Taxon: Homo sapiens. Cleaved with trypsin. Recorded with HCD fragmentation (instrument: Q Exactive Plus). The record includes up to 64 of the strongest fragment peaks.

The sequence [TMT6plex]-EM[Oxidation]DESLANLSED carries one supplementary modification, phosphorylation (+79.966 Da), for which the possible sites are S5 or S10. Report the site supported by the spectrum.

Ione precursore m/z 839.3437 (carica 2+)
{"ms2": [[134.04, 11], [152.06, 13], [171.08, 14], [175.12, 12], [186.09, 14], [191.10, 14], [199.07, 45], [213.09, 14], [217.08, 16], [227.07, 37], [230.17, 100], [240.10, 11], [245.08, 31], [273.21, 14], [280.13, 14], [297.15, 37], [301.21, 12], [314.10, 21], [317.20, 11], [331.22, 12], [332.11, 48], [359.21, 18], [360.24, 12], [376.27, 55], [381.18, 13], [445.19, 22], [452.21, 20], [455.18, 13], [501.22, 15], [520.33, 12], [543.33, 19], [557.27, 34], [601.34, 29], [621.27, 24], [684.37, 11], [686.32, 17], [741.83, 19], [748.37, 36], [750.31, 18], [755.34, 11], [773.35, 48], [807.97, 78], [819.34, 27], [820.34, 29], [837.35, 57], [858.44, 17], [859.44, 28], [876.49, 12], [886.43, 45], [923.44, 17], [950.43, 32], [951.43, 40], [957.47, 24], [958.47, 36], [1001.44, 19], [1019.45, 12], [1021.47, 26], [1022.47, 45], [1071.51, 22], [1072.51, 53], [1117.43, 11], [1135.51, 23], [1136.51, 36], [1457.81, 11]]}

Site: S10. Peptide: [TMT6plex]-EM[Oxidation]DESLANLS[Phospho]ED. The assignment to S10 agrees with b5+ at 837.35, b6+ at 950.43 and b7+ at 1021.47, while the assignment to S5 does not.

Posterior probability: 99%
Marked peaks: 230.17 intact tag, 837.35 b5+, 332.11 y3-H3PO4+, 773.35 b5-CH4SO+, 886.43 b6-CH4SO+, 557.27 b3-CH4SO+, 950.43 b6+, 245.08 y2-H2O+, 820.34 b5-H2O+ isotope, 819.34 b5-H2O+, 1021.47 b7+, 621.27 b3+, 957.47 b7-CH4SO+, 1135.51 b8+, 445.19 y4-H3PO4+, 1071.51 b8-CH4SO+, 750.31 b4+, 359.21 b1+, 686.32 b4-CH4SO+, 331.22 a1+, 134.04 y1+